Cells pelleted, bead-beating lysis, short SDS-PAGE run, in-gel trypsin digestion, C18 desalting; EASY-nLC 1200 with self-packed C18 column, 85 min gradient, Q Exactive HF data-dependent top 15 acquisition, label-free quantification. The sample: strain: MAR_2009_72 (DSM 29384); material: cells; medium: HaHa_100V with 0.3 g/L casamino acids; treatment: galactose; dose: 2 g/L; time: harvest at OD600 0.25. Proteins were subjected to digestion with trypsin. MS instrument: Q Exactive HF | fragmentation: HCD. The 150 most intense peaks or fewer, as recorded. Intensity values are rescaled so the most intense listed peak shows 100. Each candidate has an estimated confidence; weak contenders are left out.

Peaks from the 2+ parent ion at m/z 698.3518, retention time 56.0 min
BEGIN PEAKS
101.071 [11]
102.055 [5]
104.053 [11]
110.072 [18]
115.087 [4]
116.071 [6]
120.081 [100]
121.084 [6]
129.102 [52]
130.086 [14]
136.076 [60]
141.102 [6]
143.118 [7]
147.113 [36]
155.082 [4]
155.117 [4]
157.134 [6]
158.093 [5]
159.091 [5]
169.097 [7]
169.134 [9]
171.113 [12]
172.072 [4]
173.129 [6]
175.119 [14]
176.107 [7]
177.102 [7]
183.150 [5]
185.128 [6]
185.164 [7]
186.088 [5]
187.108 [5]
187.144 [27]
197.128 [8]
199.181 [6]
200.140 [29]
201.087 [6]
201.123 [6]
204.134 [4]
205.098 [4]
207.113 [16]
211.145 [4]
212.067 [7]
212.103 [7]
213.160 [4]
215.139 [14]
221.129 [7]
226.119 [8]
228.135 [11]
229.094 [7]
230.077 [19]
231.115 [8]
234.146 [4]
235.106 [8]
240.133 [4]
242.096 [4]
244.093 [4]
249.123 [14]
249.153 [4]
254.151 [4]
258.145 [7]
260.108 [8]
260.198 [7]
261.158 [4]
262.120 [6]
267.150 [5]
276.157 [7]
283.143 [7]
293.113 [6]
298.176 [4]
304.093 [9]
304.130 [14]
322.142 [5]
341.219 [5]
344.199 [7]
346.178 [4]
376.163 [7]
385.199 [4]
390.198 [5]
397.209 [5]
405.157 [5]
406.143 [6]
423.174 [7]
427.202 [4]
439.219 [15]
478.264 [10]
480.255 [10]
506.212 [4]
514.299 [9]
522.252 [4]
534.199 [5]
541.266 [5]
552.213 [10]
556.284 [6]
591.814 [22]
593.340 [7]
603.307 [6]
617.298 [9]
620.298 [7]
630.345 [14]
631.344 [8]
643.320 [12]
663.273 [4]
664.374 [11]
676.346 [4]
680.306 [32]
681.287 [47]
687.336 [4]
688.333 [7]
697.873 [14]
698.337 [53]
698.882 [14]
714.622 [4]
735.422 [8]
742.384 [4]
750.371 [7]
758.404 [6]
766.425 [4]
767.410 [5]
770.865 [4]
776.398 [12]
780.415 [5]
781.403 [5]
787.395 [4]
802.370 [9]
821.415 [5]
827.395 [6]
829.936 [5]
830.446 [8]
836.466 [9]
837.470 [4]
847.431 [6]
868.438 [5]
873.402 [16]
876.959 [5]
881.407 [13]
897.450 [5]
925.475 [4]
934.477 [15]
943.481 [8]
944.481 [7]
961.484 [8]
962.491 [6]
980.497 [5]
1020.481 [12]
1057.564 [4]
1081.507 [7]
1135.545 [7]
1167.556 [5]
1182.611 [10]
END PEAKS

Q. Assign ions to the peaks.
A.
- 147.113: y(1) +K
- 276.157: y(2) +E
- 390.198: y(3) +N
- 847.431: y(8)
- 961.484: y(9) +N
- 235.106: b(2) +SF
- 322.142: b(3) +S
- 620.298: b(6) +INA
- 776.398: b(8) +GV
- 129.102: y(1)-H2O
- 130.086: y(1)-NH3
- 258.145: y(2)-H2O
- 943.481: y(9)-H2O
- 304.130: b(3)-H2O
- 207.113: a(2)
- 228.135: internal AGV
- 102.055: immonium E
- 104.053: immonium M
- 120.081: immonium F
- 121.084: immonium F 13C
- 944.481: y(9)-H2O 13C
- 962.491: y(9) 13C

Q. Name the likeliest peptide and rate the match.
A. SFSINAGVVMNEK
Match confidence: firm, 99%

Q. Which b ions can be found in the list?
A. b2, b3, b6 and b8.

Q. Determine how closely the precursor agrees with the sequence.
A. +1.9 ppm, based on a calculated m/z of 698.3505.

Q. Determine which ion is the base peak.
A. What appears at m/z 120.081 is immonium F, namely the immonium ion of phenylalanine.

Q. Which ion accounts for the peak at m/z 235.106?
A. At m/z 235.106 the ion is b(2), which denotes the first 2 residues (SF), charge 1+.